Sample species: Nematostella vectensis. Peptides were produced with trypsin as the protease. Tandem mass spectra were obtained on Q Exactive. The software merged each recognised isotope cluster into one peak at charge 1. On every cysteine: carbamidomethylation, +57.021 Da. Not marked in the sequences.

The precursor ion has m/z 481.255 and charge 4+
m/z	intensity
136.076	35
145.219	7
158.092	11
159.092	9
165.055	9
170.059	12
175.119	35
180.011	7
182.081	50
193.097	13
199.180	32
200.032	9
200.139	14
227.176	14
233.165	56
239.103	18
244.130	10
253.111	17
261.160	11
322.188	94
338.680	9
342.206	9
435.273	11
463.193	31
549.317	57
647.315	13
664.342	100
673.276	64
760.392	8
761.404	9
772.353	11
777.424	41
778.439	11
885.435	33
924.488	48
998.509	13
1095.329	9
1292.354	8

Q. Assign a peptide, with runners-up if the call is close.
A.
1) DKEGQDVLLFIDNIFR (confident)

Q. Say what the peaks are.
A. 175.119 = y1, 322.188 = y2, 435.273 = y3, 549.317 = y4, 664.342 = y5, 777.424 = y6, 924.488 = y7, 244.130 = b2, 673.276 = b6, 772.353 = b7, 885.435 = b8, 998.509 = b9, 158.092 = y1-NH3, 647.315 = y5-NH3, 760.392 = y6-NH3, 199.180 = int. LL-CO, 227.176 = int. LL, 233.165 = int. LF-CO, 261.160 = int. LF

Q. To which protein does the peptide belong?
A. ATP synthase subunit beta (NEMVEDRAFT_v1g230667, A7SPP0), residues 183 to 198.

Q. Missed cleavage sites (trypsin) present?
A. No cut occurred after K2, so the count is 1.